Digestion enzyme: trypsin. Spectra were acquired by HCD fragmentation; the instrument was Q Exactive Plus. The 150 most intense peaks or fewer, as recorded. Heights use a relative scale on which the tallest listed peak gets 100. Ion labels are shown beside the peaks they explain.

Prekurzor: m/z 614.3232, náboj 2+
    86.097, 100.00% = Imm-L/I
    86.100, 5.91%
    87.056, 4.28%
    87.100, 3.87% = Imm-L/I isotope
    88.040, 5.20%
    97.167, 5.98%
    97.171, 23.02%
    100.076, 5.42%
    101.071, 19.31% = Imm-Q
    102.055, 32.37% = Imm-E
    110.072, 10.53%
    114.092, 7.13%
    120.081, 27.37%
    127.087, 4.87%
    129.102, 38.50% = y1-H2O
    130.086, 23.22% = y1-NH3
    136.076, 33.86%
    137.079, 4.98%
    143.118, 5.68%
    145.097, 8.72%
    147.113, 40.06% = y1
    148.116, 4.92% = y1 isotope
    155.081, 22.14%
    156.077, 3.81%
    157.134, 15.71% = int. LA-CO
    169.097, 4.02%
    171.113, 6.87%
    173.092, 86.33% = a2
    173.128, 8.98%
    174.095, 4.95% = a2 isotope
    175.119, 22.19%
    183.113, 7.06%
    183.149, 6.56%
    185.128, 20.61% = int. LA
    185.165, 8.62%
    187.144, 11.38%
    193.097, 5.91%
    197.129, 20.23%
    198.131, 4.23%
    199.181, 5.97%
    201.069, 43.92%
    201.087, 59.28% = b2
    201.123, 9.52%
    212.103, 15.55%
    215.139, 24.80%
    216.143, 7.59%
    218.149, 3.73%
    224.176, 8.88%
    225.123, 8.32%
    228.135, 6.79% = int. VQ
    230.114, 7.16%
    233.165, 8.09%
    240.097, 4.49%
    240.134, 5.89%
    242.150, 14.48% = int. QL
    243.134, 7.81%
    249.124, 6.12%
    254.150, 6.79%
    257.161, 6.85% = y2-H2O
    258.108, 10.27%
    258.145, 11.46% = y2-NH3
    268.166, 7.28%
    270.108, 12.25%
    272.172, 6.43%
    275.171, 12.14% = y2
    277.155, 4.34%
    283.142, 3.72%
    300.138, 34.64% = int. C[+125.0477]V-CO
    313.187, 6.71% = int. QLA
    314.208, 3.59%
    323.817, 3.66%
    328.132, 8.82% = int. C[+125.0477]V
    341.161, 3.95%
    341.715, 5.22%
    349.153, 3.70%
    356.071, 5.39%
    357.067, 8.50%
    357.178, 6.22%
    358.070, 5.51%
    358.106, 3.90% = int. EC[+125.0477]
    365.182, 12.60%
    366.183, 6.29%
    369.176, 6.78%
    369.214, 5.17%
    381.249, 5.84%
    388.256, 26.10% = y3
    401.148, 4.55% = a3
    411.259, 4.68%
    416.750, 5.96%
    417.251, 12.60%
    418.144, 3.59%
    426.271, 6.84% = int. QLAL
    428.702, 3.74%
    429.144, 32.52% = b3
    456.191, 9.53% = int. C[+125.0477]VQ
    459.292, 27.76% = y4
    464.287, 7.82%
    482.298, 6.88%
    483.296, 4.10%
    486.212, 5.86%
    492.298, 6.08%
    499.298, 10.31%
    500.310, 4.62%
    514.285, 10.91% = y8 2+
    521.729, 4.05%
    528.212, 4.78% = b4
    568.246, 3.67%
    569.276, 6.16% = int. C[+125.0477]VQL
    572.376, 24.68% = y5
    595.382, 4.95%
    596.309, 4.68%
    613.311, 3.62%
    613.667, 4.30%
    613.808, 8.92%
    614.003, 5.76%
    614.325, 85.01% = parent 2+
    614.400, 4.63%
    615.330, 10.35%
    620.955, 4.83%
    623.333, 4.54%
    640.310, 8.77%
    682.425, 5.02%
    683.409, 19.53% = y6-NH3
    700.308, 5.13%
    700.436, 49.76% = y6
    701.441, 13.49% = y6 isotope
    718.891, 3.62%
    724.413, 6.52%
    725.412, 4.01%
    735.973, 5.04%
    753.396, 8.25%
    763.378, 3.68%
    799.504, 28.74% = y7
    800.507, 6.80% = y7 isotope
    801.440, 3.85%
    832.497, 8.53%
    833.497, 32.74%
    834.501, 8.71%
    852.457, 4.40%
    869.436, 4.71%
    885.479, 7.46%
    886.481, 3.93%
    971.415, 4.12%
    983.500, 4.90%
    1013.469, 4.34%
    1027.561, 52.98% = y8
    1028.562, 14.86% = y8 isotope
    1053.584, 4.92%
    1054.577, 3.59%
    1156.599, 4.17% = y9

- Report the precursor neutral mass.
  Result 1226.632 Da; calc: (m/z − 1.00728) × 2.

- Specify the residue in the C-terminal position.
  K, lysine.

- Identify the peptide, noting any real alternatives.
  AEC[+125.0477]VQLALQK (confidence 0.99)

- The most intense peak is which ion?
  Ion Imm-L/I is the peak at m/z 86.097: the immonium ion of leucine or isoleucine.

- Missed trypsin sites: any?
  Missed sites: 0.